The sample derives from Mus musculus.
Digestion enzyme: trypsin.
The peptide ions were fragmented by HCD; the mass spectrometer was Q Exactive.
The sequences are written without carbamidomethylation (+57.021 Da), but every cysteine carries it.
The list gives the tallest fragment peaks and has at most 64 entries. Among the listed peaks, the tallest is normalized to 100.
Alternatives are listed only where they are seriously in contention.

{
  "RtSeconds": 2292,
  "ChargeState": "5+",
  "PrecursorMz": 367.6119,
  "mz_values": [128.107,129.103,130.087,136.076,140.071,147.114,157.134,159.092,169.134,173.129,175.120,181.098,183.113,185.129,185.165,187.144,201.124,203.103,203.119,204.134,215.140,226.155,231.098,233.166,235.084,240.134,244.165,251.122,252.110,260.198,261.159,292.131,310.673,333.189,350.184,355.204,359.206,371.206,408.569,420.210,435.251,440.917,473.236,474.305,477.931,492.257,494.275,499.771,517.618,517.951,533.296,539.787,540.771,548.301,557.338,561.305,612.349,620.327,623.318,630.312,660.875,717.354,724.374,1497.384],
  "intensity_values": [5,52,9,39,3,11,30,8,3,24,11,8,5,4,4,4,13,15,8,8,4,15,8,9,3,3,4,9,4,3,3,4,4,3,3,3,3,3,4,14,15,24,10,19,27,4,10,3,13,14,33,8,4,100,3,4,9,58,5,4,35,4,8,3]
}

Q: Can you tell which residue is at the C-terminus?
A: R, that is, arginine.

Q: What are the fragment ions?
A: y_1 175.12, y_3 359.21, y_6++ 371.21, y_7++ 435.25, y_8++ 499.77, y_9++ 548.30, y_10++ 612.35, y_10+++ 408.57, y_11++ 660.88, y_11+++ 440.92, y_13+++ 517.62, b_2 185.13, y_6-NH3 724.37, y_9-NH3++ 539.79, a_2 157.13, y_13+++ 13C 517.95

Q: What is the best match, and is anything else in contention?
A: AIVTEPKPEKPERPSR
Certainty: very high